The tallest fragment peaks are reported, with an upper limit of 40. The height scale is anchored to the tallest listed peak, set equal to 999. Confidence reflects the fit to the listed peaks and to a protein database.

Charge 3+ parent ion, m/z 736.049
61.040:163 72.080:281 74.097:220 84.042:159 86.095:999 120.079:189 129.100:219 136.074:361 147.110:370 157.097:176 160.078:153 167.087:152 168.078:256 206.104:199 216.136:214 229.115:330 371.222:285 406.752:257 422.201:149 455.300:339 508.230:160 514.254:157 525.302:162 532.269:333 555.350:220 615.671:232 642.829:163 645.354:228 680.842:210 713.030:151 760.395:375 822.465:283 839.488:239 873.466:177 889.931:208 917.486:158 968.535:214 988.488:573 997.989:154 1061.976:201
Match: VLGK(carb)LEGVESYDIDIEQQK, probability 20% or (carb)-VLGKLEGVESYDIDIEQQK, probability 15%
Positional isomers that this scan does not fully resolve.
Measured neutral mass: 2205.125 Da
Peak annotations, assuming the first: 72.080 is Imm-V, 86.095 is Imm-L/I, 136.074 is Imm-Y, 147.110 is y1, 157.097 is int(GV), 229.115 is int(VE), 514.254 is y4-H2O, 532.269 is y4, 645.354 is y5, 760.395 is y6, 822.465 is b8-NH3, 839.488 is b8, 873.466 is y7, 968.535 is b9, 988.488 is y8

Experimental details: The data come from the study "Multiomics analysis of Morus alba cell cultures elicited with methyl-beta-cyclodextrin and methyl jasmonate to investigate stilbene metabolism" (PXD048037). The origin of the sample is Morus alba. Experimental condition: material: suspension culture cells; extract: total protein, phenol extraction, tryptic digest. Protease used: trypsin. Setup: 6550 iFunnel Q-TOF LC/MS, CID.